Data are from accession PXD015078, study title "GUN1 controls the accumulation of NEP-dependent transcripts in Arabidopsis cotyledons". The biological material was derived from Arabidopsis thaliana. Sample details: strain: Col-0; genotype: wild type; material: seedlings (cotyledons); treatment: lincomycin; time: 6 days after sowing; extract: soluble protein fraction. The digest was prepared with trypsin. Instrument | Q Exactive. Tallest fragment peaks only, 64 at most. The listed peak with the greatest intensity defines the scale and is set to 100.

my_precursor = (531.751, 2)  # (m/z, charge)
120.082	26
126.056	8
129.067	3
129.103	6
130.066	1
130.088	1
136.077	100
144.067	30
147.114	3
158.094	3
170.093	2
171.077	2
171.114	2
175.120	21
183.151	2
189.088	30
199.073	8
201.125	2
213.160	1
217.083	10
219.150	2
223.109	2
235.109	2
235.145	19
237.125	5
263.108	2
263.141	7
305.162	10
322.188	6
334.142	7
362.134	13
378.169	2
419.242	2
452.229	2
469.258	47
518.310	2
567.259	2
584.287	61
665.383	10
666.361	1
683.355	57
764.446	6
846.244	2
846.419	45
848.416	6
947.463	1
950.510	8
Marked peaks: y1 +R (175.120) | y2 +F (322.188) | y3 +F (469.258) | y4 +D (584.287) | y5 +V (683.355) | y6 +Y (846.419) | y7 +T (947.463) | b2 +DT (217.083) | y1-NH3 (158.094) | y2-NH3 (305.162) | y3-NH3 (452.229) | y4-NH3 (567.259) | b2-H2O (199.073) | b3-H2O (362.134) | a2 (189.088) | internal-YV-CO (235.145) | internal-YV (263.141) | internal-YVD (378.169) | Imm-F (120.082) | Imm-Y (136.077)
ID: DTYVDFFR
Confidence: secure
Theoretical neutral mass: 1061.4818 Da
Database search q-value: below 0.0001
Observed mass: 1061.487 Da
Residues whose order the peaks leave open: none